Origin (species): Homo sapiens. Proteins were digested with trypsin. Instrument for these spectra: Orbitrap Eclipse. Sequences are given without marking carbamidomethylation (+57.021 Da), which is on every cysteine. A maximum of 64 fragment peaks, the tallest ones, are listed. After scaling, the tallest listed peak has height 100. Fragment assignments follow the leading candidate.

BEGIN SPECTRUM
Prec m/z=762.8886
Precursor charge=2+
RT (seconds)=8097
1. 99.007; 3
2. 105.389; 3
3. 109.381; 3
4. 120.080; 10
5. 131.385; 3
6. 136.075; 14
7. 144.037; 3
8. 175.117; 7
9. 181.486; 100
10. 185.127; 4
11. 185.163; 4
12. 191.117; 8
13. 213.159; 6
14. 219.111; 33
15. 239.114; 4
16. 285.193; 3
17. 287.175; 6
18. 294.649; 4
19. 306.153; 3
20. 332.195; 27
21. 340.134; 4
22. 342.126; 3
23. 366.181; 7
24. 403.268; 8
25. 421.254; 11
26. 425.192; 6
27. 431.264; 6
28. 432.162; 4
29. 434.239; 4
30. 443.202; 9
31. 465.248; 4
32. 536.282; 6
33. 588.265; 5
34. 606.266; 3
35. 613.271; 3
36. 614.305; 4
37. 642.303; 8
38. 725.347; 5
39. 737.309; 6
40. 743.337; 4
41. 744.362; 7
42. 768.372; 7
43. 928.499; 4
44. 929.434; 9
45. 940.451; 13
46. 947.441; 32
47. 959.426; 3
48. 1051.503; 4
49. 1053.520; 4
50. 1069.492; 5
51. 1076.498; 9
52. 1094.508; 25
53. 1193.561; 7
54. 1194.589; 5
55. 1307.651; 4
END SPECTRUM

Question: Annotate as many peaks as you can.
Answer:
ion	m/z
y3 +HTW	443.202
y4 +Y	606.266
y5 +M	737.309
y7 +PL	947.441
y8 +F	1094.508
b2 +FA	219.111
b3 +L	332.195
b4 +V	431.264
y3-18	425.192
y7-18	929.434
y8-18	1076.498
a2	191.117
a4	403.268
internal-AL	185.127
internal-LV-28	185.163
internal-LV	213.159
internal-HT	239.114
internal-PLMYH	642.303
imm. F	120.080
imm. Y	136.075

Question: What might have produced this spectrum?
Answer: {"FALVFPLMYHTW": "99%"}

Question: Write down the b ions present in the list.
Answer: b2, b3 and b4.

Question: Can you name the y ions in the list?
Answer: y3, y4, y5, y7 and y8.

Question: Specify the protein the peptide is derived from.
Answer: Succinate dehydrogenase cytochrome b560 subunit, mitochondrial (SDHC, Q99643), residues 118 to 129.